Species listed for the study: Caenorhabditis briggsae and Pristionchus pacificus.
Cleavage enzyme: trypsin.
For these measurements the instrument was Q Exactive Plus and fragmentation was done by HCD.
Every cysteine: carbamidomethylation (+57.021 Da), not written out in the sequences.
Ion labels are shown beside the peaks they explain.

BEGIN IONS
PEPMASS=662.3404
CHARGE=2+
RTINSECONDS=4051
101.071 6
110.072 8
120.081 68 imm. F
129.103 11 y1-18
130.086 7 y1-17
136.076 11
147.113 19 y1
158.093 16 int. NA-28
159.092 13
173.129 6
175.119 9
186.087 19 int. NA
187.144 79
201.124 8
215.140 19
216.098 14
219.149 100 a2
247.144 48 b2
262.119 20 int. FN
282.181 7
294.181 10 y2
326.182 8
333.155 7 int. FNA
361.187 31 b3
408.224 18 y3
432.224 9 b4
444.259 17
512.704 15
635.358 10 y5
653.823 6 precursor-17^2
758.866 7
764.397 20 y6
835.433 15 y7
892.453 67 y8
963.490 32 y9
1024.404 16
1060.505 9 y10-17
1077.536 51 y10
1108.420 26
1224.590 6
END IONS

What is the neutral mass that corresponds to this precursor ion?
1322.666 Da, found by subtracting 1.00728 from the m/z and multiplying the difference by 2.

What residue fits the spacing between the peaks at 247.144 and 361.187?
Observed 114.043, residue mass 114.043, matched to asparagine (N).

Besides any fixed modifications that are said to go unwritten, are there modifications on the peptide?
No.

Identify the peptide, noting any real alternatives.
VFNAGAENINFK
Probability: 0.99
Other possibilities: none found

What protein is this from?
Srp-6 (WBGene00276226, A0A2A6CR42, Pristionchus pacificus), residues 157 to 168.